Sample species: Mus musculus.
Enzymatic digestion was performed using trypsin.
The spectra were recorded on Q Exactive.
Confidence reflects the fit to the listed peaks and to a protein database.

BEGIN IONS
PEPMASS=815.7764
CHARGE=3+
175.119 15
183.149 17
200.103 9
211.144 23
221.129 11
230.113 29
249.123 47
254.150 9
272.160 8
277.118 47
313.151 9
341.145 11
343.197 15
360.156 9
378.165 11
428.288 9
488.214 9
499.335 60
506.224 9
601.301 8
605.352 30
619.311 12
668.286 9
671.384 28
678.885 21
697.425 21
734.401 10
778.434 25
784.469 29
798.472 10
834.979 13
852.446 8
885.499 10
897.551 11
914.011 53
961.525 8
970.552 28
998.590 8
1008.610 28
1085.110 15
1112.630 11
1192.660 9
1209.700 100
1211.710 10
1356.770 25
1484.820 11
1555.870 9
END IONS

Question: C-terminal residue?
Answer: R, arginine.

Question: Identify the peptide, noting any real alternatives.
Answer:
- FETQLGTLAQFPNTLLGDPVKR: confident, 99%

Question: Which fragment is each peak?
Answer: y1 at 175.119, internal-AQ at 200.103, internal-TQ at 230.113, a2 at 249.123, internal-LGT-H2O at 254.150, internal-LGT at 272.160, b2 at 277.118, internal-PNT at 313.151, internal-TQL at 343.197, b3-H2O at 360.156, b3 at 378.165, b4-H2O at 488.214, y4 at 499.335, b4 at 506.224, b5-H2O at 601.301, y11²⁺ at 605.352, b5 at 619.311, y6 at 671.384, y12²⁺ at 678.885, y13-NH3²⁺ at 734.401, y14²⁺ at 778.434, y7 at 784.469, y15²⁺ at 834.979, y16²⁺ at 885.499, y8 at 897.551, y17²⁺ at 914.011, y18²⁺ at 970.552, y9 at 998.590, y20²⁺ at 1085.110, y11-NH3 at 1192.660, y11 at 1209.700, y12 at 1356.770, y13 at 1484.820, y14 at 1555.870

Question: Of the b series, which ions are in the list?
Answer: b2, b3, b4 and b5.

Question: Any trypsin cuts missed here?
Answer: Cleavage was missed after K21, for a total of 1.